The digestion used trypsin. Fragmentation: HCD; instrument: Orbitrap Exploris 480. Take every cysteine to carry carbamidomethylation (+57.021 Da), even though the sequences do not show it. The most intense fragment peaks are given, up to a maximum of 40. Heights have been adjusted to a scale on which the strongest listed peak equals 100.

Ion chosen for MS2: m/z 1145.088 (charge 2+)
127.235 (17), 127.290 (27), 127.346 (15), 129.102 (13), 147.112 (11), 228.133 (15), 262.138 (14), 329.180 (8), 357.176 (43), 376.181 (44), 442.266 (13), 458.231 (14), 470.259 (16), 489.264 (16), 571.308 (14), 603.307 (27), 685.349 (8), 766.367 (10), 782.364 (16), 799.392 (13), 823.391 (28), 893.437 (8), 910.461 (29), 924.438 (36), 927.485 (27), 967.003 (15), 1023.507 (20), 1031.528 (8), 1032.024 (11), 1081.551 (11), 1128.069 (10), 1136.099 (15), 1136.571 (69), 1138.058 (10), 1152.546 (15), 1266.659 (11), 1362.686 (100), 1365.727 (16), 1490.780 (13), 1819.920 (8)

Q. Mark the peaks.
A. 129.102 y1-H2O | 147.112 y1 | 228.133 b3 | 262.138 y2 | 329.180 a4 | 357.176 b4 | 376.181 y3 | 442.266 a5 | 458.231 TNNK internal | 470.259 b5 | 489.264 y4 | 571.308 b6 | 603.307 y5 | 685.349 b7 | 766.367 y6 | 782.364 b8-NH3 | 799.392 b8 | 823.391 y7 | 910.461 y16++ | 924.438 y8 | 927.485 b9 | 967.003 y17++ | 1023.507 y9 | 1031.528 y18++ | 1032.024 y18++ 13C | 1136.571 p-NH3++ | 1152.546 y10 | 1266.659 b12 | 1362.686 y12 | 1365.727 b13 | 1490.780 y13 | 1819.920 y16

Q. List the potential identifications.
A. AGVEITNNKPIEVTGYNINDK
Chance of being right: 99%

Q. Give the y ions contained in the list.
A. y1, y2, y3, y4, y5, y6, y7, y8, y9, y10, y12, y13, y16, y17 and y18.

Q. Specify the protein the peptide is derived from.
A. Cell surface protein (DWZ32_08305, A0AB37ME81, Bacteroides intestinalis), residues 264 to 284 (not unique: other genes encoding it, 2).

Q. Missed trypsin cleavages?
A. None were missed.